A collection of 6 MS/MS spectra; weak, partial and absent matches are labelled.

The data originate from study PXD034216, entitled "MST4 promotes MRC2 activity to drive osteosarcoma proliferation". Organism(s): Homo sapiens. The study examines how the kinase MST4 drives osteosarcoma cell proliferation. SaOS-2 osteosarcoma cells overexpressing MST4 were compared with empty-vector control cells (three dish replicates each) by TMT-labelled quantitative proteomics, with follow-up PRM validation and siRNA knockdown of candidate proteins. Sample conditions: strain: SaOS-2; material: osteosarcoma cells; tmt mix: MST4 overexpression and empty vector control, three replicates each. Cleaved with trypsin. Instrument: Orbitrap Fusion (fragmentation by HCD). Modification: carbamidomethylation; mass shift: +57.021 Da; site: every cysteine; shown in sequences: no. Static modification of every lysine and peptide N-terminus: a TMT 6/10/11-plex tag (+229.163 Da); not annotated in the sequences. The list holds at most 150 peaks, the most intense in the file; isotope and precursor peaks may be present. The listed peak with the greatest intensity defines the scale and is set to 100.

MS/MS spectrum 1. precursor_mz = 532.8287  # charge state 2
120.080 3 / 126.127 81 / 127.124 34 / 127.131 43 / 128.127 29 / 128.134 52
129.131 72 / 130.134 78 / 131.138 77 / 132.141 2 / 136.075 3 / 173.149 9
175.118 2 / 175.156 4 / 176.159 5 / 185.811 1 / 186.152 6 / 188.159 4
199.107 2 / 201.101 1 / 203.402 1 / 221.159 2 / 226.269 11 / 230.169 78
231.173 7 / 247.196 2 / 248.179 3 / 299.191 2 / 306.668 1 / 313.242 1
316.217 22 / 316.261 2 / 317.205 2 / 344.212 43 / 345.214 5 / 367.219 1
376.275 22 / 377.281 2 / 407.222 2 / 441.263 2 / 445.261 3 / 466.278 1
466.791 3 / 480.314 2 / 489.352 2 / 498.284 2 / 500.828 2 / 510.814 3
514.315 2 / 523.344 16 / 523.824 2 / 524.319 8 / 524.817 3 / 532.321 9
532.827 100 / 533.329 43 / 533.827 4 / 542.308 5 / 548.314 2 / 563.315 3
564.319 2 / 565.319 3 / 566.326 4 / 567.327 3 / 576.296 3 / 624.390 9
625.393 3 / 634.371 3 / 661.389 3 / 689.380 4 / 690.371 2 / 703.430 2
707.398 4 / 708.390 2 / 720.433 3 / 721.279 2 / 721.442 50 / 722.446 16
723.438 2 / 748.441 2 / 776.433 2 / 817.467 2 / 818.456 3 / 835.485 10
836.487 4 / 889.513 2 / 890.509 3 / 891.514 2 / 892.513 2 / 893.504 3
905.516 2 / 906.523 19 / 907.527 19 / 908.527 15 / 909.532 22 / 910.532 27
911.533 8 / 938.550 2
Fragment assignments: none made
Assignment: unidentified

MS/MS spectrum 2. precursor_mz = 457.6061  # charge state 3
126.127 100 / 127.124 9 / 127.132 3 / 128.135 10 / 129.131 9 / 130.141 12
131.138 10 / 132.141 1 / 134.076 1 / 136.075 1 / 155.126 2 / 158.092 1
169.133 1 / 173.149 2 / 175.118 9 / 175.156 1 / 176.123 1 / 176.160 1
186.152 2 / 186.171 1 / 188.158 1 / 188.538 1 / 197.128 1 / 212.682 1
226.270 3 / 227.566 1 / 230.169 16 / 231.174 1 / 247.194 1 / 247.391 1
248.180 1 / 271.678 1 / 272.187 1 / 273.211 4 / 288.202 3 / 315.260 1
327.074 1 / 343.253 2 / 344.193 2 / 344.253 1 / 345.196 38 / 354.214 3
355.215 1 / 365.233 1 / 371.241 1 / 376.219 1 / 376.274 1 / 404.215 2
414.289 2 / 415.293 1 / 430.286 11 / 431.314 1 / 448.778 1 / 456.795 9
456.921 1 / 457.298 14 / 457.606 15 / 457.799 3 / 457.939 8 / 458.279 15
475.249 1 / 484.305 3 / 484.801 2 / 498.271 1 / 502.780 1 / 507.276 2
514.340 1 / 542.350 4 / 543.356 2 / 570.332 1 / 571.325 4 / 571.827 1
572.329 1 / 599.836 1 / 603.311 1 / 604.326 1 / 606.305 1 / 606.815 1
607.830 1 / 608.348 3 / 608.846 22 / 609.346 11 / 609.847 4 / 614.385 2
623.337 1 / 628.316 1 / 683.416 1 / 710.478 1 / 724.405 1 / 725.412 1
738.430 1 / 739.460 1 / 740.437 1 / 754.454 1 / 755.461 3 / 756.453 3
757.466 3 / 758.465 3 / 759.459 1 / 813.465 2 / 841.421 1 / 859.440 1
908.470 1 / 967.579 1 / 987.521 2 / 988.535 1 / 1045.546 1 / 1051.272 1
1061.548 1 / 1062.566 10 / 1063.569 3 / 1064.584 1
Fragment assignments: none made
Assignment: not identified

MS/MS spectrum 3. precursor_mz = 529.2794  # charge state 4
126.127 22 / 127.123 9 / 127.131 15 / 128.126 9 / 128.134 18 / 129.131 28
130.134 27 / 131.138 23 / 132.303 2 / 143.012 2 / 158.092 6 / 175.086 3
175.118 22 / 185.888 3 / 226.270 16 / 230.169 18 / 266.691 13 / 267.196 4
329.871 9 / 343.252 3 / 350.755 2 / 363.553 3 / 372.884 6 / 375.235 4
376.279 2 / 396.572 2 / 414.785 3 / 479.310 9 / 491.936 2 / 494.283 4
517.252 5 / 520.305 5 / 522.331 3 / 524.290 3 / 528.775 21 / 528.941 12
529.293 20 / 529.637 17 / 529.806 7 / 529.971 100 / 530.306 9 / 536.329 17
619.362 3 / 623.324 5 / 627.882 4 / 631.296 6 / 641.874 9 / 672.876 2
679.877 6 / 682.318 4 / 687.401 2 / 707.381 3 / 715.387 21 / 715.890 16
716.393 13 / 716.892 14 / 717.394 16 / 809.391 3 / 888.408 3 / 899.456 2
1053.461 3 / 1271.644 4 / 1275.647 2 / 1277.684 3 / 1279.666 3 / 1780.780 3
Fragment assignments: none made
Assignment: not identified

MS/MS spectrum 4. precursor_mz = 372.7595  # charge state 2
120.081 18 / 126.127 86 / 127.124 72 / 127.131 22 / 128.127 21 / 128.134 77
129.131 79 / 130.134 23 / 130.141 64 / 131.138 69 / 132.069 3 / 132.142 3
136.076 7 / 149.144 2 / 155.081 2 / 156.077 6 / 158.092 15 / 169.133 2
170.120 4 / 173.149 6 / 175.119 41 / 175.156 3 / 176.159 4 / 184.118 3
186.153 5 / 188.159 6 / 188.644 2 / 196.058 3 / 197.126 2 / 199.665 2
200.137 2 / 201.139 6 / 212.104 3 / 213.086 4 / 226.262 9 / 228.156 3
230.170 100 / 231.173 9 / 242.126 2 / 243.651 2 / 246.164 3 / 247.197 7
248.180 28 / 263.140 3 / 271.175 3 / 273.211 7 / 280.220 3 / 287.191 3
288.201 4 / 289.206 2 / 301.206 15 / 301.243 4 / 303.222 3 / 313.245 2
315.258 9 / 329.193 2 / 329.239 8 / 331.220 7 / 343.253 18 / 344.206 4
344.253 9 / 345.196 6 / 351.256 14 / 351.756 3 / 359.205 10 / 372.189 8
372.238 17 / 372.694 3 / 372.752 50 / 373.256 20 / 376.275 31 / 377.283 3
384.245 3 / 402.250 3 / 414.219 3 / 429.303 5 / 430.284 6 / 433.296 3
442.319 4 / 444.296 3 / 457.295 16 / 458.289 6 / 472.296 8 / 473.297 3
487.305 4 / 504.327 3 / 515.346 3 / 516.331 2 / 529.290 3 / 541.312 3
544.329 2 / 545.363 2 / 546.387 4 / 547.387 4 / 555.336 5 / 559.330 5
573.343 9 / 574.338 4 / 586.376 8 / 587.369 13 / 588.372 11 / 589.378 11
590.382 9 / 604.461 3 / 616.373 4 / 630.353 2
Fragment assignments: none made
Assignment: unassigned

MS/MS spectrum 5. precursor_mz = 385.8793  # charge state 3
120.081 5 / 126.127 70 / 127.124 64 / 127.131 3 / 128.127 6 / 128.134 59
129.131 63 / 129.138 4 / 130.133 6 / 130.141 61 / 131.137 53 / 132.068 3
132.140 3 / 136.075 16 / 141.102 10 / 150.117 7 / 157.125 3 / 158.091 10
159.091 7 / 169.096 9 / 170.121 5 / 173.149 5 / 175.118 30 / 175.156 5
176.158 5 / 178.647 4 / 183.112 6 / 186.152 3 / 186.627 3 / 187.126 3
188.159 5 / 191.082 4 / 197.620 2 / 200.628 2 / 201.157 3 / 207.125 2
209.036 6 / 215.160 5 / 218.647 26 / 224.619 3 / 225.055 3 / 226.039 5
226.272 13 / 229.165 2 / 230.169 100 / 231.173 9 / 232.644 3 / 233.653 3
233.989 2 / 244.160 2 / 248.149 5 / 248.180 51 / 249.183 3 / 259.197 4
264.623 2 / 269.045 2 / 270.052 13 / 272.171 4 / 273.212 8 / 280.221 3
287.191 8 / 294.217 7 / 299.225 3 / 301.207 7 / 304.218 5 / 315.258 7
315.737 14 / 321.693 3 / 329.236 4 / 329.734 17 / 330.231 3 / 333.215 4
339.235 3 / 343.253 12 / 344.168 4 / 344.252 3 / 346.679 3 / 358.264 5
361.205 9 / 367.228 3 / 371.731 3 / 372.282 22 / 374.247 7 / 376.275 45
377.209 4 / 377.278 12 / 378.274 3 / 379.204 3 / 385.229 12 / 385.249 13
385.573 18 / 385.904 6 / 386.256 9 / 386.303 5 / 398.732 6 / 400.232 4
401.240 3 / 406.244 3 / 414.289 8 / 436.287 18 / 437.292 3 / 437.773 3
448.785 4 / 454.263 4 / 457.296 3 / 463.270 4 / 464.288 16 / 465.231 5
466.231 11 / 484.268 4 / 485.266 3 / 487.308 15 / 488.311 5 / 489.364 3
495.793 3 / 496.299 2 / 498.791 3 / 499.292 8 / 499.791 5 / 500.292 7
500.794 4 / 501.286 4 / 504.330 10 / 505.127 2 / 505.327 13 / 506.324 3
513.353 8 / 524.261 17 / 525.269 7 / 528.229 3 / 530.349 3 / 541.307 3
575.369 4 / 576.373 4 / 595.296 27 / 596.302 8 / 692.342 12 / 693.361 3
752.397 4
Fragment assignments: none made
Assignment: no confident match

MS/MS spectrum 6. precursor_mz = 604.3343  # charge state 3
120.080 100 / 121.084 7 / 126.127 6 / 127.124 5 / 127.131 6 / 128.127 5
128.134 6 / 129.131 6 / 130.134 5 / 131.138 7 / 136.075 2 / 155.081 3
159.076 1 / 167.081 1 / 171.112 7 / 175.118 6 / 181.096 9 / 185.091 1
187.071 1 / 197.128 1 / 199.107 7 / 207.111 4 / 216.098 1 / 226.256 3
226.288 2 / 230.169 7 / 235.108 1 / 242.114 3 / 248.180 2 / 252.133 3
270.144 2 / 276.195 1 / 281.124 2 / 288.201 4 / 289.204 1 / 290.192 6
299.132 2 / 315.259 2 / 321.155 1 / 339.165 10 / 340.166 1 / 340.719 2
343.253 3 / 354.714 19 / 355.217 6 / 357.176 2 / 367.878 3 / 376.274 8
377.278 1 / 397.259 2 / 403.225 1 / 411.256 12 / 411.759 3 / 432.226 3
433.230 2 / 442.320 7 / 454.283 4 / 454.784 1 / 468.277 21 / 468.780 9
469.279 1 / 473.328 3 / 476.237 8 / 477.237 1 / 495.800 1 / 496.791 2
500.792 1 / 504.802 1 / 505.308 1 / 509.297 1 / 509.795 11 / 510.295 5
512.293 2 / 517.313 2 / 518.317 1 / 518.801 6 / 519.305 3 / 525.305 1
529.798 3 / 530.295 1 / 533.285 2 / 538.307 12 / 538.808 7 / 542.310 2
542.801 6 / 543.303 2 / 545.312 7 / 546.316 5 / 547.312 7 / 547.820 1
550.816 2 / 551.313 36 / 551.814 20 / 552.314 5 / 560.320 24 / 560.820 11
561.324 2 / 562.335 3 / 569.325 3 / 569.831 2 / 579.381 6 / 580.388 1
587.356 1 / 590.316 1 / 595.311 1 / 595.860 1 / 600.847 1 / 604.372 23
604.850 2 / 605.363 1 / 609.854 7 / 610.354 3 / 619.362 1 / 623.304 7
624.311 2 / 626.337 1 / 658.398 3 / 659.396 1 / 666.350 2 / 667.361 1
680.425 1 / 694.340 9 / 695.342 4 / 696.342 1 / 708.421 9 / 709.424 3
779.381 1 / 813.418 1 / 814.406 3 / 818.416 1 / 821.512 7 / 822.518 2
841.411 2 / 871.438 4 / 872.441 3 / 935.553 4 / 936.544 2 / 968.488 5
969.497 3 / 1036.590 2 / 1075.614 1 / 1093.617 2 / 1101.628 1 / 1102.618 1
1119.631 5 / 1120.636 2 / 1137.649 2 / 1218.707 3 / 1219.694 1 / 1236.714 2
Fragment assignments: none made
Assignment: none found